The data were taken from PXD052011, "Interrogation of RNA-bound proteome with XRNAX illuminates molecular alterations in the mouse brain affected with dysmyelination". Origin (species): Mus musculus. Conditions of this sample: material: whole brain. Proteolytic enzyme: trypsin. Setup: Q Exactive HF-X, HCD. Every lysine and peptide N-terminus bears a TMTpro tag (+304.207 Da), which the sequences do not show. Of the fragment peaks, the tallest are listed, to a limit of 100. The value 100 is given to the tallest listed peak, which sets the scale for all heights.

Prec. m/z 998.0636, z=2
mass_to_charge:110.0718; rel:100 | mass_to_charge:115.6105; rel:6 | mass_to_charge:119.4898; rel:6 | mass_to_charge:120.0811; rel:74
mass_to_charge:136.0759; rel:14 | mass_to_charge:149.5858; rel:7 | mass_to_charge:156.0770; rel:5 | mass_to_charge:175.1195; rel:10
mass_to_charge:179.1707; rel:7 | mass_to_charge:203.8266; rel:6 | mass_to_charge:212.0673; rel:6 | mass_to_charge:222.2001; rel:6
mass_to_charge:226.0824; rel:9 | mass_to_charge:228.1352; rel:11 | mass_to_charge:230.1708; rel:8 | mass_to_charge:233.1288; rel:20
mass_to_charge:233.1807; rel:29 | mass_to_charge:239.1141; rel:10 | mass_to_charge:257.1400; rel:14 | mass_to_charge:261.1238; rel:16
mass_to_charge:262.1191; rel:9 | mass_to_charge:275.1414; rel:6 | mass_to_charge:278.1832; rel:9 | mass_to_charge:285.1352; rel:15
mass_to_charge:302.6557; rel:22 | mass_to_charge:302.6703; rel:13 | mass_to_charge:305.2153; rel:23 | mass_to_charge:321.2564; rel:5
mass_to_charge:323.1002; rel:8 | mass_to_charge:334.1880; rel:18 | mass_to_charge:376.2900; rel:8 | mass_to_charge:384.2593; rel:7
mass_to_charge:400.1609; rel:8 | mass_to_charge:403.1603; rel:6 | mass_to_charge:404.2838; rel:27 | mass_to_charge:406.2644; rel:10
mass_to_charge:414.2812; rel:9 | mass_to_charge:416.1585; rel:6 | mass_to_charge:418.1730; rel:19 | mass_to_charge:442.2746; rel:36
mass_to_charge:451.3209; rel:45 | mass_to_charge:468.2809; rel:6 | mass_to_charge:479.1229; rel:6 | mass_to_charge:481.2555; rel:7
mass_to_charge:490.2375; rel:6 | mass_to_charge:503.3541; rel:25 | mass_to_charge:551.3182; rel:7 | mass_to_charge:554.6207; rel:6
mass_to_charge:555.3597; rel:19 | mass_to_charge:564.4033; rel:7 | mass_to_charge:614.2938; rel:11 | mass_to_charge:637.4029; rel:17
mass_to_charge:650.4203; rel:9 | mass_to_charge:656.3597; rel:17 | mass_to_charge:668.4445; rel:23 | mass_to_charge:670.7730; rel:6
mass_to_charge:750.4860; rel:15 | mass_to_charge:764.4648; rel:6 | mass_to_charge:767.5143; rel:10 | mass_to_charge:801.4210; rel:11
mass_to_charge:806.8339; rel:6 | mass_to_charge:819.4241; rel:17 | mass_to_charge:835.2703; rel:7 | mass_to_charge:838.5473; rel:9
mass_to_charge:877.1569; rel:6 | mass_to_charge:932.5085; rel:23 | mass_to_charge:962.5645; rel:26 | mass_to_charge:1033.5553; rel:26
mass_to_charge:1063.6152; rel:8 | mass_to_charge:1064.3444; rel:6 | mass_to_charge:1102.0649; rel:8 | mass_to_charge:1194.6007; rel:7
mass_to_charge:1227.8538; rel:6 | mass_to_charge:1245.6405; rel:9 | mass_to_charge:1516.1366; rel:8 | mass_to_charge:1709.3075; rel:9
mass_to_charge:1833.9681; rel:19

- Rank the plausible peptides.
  {"TYSYLTPDLWK": "99%"}

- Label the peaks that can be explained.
  y1+ 451.3209; y5+ 962.5645; b6+ 1033.5553; b5+ 932.5085; cleaved tag 305.2153; b4+ 819.4241; b3+ 656.3597; y2+ 637.4029; y3+ 750.4860; Y immonium 136.0759; b4-H2O+ 801.4210; b1+ 406.2644; b8+ 1245.6405; y6+ 1063.6152; b2-H2O+ 551.3182

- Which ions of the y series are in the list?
  y1, y2, y3, y5 and y6.

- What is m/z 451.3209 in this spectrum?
  The peak at m/z 451.3209 is y1+: the last residue (K), charge 1+.

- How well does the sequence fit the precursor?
  A theoretical m/z of 998.0578 puts the error at +5.8 ppm.